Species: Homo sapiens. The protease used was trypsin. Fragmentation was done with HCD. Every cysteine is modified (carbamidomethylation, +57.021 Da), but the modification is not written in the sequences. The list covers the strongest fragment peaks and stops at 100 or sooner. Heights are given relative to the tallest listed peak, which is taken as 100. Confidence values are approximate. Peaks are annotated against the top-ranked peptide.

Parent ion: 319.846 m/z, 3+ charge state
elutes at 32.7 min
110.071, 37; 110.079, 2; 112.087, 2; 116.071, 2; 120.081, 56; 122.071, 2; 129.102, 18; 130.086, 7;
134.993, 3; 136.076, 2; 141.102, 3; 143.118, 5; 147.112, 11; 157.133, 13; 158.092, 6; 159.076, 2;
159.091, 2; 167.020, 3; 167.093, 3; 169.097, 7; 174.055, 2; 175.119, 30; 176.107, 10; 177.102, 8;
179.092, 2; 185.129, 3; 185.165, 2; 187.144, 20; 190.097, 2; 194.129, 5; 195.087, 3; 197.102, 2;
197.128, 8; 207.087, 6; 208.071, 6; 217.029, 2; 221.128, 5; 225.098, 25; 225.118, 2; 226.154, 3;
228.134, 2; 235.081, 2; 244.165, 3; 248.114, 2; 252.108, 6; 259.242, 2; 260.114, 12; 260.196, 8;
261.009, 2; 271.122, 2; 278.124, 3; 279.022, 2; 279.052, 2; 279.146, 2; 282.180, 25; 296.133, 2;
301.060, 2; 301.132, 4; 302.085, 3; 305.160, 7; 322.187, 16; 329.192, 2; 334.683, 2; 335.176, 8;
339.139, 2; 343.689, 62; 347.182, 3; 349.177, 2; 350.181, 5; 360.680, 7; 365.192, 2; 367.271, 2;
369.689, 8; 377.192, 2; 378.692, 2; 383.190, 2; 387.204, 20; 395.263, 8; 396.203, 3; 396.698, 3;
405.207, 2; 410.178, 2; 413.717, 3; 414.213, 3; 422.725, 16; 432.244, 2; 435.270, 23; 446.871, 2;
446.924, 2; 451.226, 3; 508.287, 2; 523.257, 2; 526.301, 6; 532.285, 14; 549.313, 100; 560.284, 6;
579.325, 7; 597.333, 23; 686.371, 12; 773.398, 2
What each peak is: 175.119 y1 +R | 322.187 y2 +F | 435.270 y3 +L | 549.313 y4 +N | 686.371 y5 +H | 343.689 y5^2 | 773.398 y6 +S | 387.204 y6^2 | 422.725 y7^2 +A | 185.129 b2 +LA | 523.257 b5 +SHN | 158.092 y1-17 | 305.160 y2-17 | 532.285 y4-17 | 335.176 y5-17^2 | 378.692 y6-17^2 | 413.717 y7-18^2 | 414.213 y7-17^2 | 157.133 a2 | 244.165 a3 | 159.076 internal AS | 197.102 internal SH-28 | 207.087 internal SH-18 | 225.098 internal SH | 228.134 internal NL | 252.108 internal HN | 278.124 internal ASH-18 | 296.133 internal ASH | 339.139 internal SHN | 365.192 internal HNL | 410.178 internal ASHN | 110.071 imm H | 112.087 imm R-17 | 120.081 imm F
Sequences that fit:
1. LASHNLFR [secure, 99%]
Modified residues: none
Monoisotopic mass: 956.5192 Da
Cleavages seen: 7 of 7
From protein: Histone-lysine N-methyltransferase 2A (KMT2A, Q03164)
Location: 2697-2704
Organism: Homo sapiens
Order not shown by the fragments: none